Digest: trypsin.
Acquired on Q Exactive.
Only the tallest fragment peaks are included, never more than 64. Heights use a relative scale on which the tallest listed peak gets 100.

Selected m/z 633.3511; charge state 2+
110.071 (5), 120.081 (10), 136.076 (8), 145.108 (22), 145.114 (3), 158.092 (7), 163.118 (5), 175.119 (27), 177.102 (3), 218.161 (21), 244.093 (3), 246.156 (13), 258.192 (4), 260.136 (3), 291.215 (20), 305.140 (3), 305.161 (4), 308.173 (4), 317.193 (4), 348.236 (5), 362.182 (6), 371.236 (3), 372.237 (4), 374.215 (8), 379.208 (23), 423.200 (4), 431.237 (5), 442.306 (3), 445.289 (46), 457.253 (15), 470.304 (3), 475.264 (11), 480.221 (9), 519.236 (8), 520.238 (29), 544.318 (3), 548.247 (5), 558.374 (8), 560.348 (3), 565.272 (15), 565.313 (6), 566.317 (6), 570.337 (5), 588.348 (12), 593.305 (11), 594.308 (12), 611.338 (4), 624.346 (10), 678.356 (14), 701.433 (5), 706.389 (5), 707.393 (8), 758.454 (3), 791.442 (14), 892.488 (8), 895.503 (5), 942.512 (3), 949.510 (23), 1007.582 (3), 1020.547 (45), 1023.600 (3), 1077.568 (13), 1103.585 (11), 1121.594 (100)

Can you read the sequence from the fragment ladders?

From precursor m/z 633.3511 and charge 2+, the neutral mass comes to 1264.688 Da.

y series | from C-terminus | start H2O + H+ (19.018):
y1 175.119: +156.101 = R
y3 379.208: +204.089 = a gap that could be F + G
y? 565.272: +186.064 = a gap that could be W, or A + D, or E + G
y? 678.356: +113.084 = L/I
y? 791.442: +113.086 = L/I
y? 892.488: +101.046 = T
y? 949.510: +57.022 = G
y? 1020.547: +71.037 = A
How far from the last y ion to MH+? 245.15 = T with the terminal +144.10

Start at 1.007 (a proton) and follow the b series from the N-terminus:
b1 246.156: +245.149 = T with the terminal +144.10
b2 317.193: +71.037 = A
b3 374.215: +57.022 = G
b4 475.264: +101.049 = T
b5 588.348: +113.084 = L/I
b6 701.433: +113.085 = L/I
b7 758.454: +57.021 = G

Given the precursor mass, the b ion at 758.454 and the y ion at 379.208 break bonds that are 129.04 apart: E

Combined: (itraq4)-TAGTLLGE[gap 204.089]R. These steps give only the mass of each gap. Leu and Ile weigh the same, so both are written L.

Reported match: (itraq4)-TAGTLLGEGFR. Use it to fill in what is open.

204.089: GF, 204.090 by calculation
Peptide mass: 1264.690 Da (calculated).

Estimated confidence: 99%
Identified fragments:
* 120.08 = imm(F)
* 145.11 = whole tag
* 158.09 = y1-NH3
* 175.12 = y1
* 218.16 = a1
* 244.09 = internal GEG
* 246.16 = b1
* 305.16 = y2-NH3
* 317.19 = b2
* 362.18 = y3-NH3
* 374.22 = b3
* 379.21 = y3
* 457.25 = b4-H2O
* 475.26 = b4
* 548.25 = y5-NH3
* 560.35 = a5
* 565.27 = y5
* 570.34 = b5-H2O
* 588.35 = b5
* 624.35 = precursor-H2O^2
* 678.36 = y6
* 701.43 = b6
* 758.45 = b7
* 791.44 = y7
* 892.49 = y8
* 949.51 = y9
* 1020.55 = y10